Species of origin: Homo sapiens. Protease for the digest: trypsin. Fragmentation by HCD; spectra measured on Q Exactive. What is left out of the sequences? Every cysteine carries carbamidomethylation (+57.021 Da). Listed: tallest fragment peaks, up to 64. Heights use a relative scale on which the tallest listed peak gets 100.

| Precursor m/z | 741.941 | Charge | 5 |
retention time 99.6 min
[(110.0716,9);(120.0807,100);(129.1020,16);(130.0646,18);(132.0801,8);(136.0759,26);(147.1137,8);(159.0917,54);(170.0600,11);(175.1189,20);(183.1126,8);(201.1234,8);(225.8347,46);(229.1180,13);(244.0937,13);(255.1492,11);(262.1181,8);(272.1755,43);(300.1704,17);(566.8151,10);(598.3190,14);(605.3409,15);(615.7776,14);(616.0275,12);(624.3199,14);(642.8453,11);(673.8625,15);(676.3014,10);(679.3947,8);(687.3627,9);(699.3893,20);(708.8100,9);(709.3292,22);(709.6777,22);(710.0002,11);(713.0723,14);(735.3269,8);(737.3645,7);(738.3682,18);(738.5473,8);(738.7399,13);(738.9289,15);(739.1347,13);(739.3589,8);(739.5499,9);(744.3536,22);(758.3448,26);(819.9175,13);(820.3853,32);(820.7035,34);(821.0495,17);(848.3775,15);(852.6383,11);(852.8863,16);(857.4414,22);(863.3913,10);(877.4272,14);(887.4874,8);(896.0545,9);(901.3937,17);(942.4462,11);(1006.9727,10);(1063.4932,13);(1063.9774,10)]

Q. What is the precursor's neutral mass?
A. The expression (m/z − 1.00728) × 5 evaluates to 3704.669 Da.

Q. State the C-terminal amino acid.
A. Residue: arginine (R).

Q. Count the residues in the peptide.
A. The peptide is 29 residues long.

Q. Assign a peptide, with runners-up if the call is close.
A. WILDTDIFNEWM[+15.9949]NEEDYEVDENRKPVSFR
Confidence in the match: high, 98%

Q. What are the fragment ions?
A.
imm. F: 120.0807
imm. W: 159.0917
a2: 272.1755
imm. Y: 136.0759
y18 3+: 758.3448
b7: 857.4414
b6: 744.3536
y17 3+: 709.3292
y1: 175.1189
y21 3+: 901.3937
b2: 300.1704
y11 2+: 673.8625
y5: 605.3409
y14 2+: 877.4272
y10 2+: 624.3199
y13 2+: 819.9175
int. NE: 244.0937
int. LD: 229.1180
y17 2+: 1063.4932
y9 2+: 566.8151
y20 3+: 863.3913
int. LD-CO: 201.1234
int. FN: 262.1181
precursor-NH3 5+: 738.5473

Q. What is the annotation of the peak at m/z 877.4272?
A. mz=877.4272; ion=y14 2+; description=the last 14 residues (DYEVDENRKPVSFR), charge 2+

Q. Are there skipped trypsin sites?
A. Total missed: 1 (after R23).

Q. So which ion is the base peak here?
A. The peak at m/z 120.0807 comes from imm. F, that is, the immonium ion of phenylalanine.